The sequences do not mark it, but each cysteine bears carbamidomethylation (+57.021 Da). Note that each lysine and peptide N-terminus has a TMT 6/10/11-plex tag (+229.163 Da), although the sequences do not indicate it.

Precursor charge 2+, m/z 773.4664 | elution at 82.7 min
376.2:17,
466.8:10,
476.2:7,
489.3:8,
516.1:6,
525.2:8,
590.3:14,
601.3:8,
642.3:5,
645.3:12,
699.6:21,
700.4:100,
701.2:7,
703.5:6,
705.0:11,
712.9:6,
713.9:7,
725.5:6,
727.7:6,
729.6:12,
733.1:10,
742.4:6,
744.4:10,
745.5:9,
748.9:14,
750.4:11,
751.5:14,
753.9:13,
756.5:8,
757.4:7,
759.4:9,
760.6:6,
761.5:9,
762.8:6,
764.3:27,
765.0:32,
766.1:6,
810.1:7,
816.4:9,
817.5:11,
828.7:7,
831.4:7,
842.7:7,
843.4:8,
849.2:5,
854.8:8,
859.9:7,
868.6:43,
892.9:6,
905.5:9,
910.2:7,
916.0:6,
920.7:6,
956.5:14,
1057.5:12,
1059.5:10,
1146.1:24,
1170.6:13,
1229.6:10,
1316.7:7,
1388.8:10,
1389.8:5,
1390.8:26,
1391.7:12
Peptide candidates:
1. SGLNQNLTLK (90%)
Modifications: only the fixed ones | Chemical formula: C62[13C]8H122N16[15N]2O20 | Backbone bonds with an ion: 8 of 9 | Order taken from the database: G2-L3
Peak identities:
376.2:17 <y1>,
466.8:10 <?>,
476.2:7 <?>,
489.3:8 <y2>,
516.1:6 <?>,
525.2:8 <?>,
590.3:14 <y3>,
601.3:8 <b4>,
642.3:5 <?>,
645.3:12 <?>,
699.6:21 <?>,
700.4:100 <?>,
701.2:7 <?>,
703.5:6 <y4>,
705.0:11 <?>,
712.9:6 <?>,
713.9:7 <?>,
725.5:6 <?>,
727.7:6 <?>,
729.6:12 <?>,
733.1:10 <?>,
742.4:6 <?>,
744.4:10 <?>,
745.5:9 <?>,
748.9:14 <?>,
750.4:11 <?>,
751.5:14 <?>,
753.9:13 <?>,
756.5:8 <?>,
757.4:7 <?>,
759.4:9 <?>,
760.6:6 <?>,
761.5:9 <?>,
762.8:6 <?>,
764.3:27 <?>,
765.0:32 <precursor-18^2+>,
766.1:6 <?>,
810.1:7 <?>,
816.4:9 <?>,
817.5:11 <y5>,
828.7:7 <?>,
831.4:7 <?>,
842.7:7 <?>,
843.4:8 <b6>,
849.2:5 <?>,
854.8:8 <?>,
859.9:7 <?>,
868.6:43 <?>,
892.9:6 <?>,
905.5:9 <?>,
910.2:7 <?>,
916.0:6 <?>,
920.7:6 <?>,
956.5:14 <b7>,
1057.5:12 <b8>,
1059.5:10 <y7>,
1146.1:24 <?>,
1170.6:13 <b9>,
1229.6:10 <y9>,
1316.7:7 <?>,
1388.8:10 <?>,
1389.8:5 <?>,
1390.8:26 <?>,
1391.7:12 <?>

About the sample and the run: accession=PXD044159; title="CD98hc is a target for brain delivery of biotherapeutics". The sample is from Homo sapiens. Digestion was done with trypsin. Acquisition details: instrument Orbitrap Fusion, fragmentation CID. Fragment tolerance: 0.5 m/z.